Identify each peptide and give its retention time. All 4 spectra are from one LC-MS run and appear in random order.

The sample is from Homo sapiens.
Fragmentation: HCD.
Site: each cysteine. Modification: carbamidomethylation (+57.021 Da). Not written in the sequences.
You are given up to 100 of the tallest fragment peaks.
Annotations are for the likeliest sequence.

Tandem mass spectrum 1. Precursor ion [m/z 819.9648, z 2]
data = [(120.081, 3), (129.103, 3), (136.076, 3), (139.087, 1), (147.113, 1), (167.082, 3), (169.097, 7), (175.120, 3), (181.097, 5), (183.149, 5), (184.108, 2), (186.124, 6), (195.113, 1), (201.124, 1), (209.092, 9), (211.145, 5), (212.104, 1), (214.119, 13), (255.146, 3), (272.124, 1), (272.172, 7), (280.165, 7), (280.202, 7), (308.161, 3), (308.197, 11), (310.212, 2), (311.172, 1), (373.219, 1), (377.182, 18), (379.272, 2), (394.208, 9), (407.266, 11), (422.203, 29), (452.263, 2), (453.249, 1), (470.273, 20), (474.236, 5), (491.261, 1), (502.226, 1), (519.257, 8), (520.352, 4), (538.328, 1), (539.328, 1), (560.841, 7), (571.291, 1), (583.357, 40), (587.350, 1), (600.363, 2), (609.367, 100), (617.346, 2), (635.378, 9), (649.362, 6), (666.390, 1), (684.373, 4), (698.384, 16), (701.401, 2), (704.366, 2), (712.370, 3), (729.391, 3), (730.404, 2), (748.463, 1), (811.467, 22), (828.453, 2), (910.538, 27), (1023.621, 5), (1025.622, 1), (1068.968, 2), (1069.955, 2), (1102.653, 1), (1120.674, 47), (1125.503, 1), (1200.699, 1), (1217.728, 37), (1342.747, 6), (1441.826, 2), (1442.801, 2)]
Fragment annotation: 175.120 y1 +R | 272.172 y2 +P | 373.219 y3 +T | 470.273 y4 +P | 583.357 y5 +L | 698.384 y6 +D | 811.467 y7 +I | 910.538 y8 +V | 1023.621 y9 +I | 1120.674 y10 +P | 560.841 y10^2+ | 1217.728 y11 +P | 609.367 y11^2+ | 666.390 y12^2+ +N | 209.092 b2 +[Gln->pyro-Glu]-QP | 308.161 b3 +V | 422.203 b4 +N | 519.257 b5 +P | 729.391 b7 +PI | 255.146 y2-17 | 452.263 y4-18 | 453.249 y4-17 | 1102.653 y10-18 | 1200.699 y11-17 | 600.363 y11-18^2+ | 502.226 b5-17 | 712.370 b7-17 | 181.097 a2 | 280.165 a3 | 394.208 a4 | 491.261 a5 | 701.401 a7 | 183.149 internal-PI-28 | 184.108 internal-NP-28 | 186.124 internal-VN-28 | 195.113 internal-PP | 211.145 internal-PI | 212.104 internal-NP | 214.119 internal-VN | 308.197 internal-PPI | 310.212 internal-PIV | 311.172 internal-PVN | 407.266 internal-PPIV | 520.352 internal-PPIVI | 538.328 internal-PIVID | 635.378 internal-PPIVID
Best candidate: [Gln->pyro-Glu]-QPVNPPIVIDLPTPR
Reliability: firm, 99%
Recorded at 46.4 min

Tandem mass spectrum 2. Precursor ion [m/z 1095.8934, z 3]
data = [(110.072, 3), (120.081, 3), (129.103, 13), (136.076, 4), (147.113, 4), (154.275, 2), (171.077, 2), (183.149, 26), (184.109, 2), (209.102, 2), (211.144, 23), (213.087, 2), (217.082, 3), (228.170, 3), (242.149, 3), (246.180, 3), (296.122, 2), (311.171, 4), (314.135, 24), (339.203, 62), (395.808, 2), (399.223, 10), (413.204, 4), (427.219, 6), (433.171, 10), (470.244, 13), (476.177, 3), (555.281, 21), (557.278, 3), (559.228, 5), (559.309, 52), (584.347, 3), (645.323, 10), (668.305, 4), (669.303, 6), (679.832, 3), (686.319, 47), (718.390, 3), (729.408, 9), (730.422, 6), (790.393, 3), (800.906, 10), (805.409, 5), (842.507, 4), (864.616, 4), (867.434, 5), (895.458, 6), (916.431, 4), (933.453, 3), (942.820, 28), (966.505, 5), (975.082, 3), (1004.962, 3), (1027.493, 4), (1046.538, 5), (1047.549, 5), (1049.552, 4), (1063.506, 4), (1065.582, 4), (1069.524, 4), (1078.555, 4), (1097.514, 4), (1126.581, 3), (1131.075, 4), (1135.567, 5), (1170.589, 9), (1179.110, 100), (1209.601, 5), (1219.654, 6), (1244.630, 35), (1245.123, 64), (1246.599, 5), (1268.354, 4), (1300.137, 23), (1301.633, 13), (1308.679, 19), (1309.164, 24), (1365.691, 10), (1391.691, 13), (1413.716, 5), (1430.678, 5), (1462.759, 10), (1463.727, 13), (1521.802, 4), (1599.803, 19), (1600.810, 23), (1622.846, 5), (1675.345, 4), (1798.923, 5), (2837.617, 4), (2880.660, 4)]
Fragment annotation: 147.113 y1 +K | 246.180 y2 +V | 559.309 y5 +PSE | 729.408 y7 +GL | 842.507 y8 +L | 1219.654 y11 +FTE | 1391.691 y13 +GD | 1462.759 y14 +A | 1599.803 y15 +H | 1179.110 y22^2+ | 1244.630 y23^2+ +M | 1308.679 y24^2+ +Q | 1413.716 y26^2+ +PI | 557.278 b5 | 1246.599 b11 | 129.103 y1-18 | 228.170 y2-18 | 1170.589 y22-17^2+ | 1300.137 y24-17^2+ | 296.122 internal-TDP-18 | 314.135 internal-TDP | 339.203 internal-PIQ | 413.204 internal-PSEV | 427.219 internal-TDPI | 433.171 internal-PYGD | 470.244 internal-PIQM | 645.323 internal-PYGDVL | 110.072 H immonium | 120.081 F immonium | 136.076 Y immonium | 1245.123 y23^2+ isotope | 1600.810 y15 isotope
Best candidate: SRTDPIQMPYGDVLIHAGDFTELGLPSEVK
Reliability: firm, 99%
Recorded at 51.4 min

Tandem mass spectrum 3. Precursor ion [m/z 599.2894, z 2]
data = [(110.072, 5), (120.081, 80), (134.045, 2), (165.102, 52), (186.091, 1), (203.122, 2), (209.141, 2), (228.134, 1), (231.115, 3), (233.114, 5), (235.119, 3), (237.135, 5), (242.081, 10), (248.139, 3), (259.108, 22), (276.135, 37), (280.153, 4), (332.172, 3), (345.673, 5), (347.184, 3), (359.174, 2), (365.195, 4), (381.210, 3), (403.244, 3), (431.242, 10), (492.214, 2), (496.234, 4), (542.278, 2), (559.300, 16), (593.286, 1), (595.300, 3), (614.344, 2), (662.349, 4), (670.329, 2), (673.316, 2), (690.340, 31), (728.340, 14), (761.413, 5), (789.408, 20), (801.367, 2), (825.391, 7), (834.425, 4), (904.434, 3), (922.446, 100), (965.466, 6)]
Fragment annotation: 134.045 y1 +D | 233.114 y2 +V | 492.214 y4 +QM | 728.340 y6 +HV | 825.391 y7 +P | 922.446 y8 +P | 276.135 b2 +FQ | 834.425 b7 | 965.466 b8 +M | 904.434 y8-18 | 259.108 b2-17 | 248.139 a2 | 203.122 internal-MV-28 | 209.141 internal-HV-28 | 228.134 internal-VQ | 231.115 internal-MV | 235.119 internal-PH | 237.135 internal-HV | 332.172 internal-PPH | 359.174 internal-VQM | 365.195 internal-HVQ | 431.242 internal-PPHV | 496.234 internal-HVQM | 559.300 internal-PPHVQ | 593.286 internal-PHVQM | 690.340 internal-PPHVQM | 110.072 H immonium | 120.081 F immonium
Best candidate: FQPPHVQMVD
Reliability: firm, 99%
Recorded at 33.1 min

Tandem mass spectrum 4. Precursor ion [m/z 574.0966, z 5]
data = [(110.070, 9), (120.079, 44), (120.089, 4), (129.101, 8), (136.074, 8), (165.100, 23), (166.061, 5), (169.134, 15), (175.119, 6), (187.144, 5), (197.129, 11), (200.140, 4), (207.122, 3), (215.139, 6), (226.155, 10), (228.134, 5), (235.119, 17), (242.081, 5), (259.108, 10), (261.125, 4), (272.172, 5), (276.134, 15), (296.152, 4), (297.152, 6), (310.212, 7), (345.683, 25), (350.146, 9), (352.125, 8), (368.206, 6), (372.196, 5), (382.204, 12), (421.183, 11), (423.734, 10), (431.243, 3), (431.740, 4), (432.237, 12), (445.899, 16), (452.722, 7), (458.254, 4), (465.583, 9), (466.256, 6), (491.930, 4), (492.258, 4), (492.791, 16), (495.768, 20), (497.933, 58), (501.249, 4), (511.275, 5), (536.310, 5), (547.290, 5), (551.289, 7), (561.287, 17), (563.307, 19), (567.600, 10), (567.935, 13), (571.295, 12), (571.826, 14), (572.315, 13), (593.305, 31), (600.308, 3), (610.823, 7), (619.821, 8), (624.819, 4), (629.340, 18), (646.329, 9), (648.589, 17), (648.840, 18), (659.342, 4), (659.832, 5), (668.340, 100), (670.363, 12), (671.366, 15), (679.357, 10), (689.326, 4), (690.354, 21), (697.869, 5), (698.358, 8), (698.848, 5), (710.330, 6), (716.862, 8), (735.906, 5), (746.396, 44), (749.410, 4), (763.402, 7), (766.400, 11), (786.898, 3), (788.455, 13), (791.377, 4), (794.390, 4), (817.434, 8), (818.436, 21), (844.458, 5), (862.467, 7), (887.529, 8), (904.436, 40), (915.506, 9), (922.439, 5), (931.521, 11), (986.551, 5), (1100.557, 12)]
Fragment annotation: 175.119 y1 +R | 593.305 y5 | 297.152 y5^2+ | 690.354 y6 +P | 345.683 y6^2+ | 915.506 y8 +PK | 458.254 y8^2+ | 986.551 y9 +A | 551.289 y10^2+ +D | 619.821 y11^2+ +H | 432.237 b3 +RFQ | 763.402 b6 +PPH | 382.204 b6^2+ | 862.467 b7 +V | 431.740 b7^2+ | 495.768 b8^2+ +Q | 561.287 b9^2+ +M | 610.823 b10^2+ +V | 668.340 b11^2+ +D | 445.899 b11^3+ | 716.862 b12^2+ +P | 766.400 b13^2+ +V | 511.275 b13^3+ | 844.458 b7-18 | 659.832 b11-17^2+ | 350.146 internal-PHD | 421.183 internal-PHDA | 431.243 internal-PPHV | 646.329 internal-PHDAPK | 110.070 H immonium | 120.079 F immonium | 136.074 Y immonium
Best candidate: RFQPPHVQMVDPVPHDAPKPPGYTR
Reliability: firm, 99%
Recorded at 33.4 min